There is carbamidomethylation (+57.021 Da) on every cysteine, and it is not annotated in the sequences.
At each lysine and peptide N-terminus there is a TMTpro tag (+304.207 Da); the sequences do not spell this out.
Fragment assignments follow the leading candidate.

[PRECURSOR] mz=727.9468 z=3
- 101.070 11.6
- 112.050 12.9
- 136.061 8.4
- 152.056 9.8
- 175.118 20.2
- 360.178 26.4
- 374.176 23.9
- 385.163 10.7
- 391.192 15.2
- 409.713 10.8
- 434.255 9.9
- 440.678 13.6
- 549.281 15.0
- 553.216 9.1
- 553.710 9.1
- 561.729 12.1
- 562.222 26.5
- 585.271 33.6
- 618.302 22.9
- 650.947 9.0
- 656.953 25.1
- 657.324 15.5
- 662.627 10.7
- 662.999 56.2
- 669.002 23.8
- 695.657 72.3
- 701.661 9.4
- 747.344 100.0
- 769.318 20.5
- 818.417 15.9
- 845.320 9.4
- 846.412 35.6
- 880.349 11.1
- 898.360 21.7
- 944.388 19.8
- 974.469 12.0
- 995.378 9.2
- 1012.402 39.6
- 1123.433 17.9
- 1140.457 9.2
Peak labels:
y1	175.118
y3	391.192
y5	585.271
b1	434.255
b2	549.281
b4	845.320
b5	944.388
y7-H3PO4	769.318
y7-H3PO4(2+)	385.163
y8-H3PO4	898.360
y9-H3PO4	1012.402
y10-H3PO4	1140.457
b3-H3PO4	618.302
b4-H3PO4	747.344
b5-H3PO4	846.412
b6-H3PO4	974.469
imm. Q	101.070
What it could be:
- EDS[+79.9663]EVQNES[+79.9663]DGHTDR: 99%
Mods: phosphorylation on S3 and phosphorylation on S9; Elemental formula: C73[13C]7H127N23[15N]2O42P2; Error: -1.6 ppm; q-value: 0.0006

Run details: The sample: fraction: 1. The protease used was trypsin. Precursor fragmentation: HCD.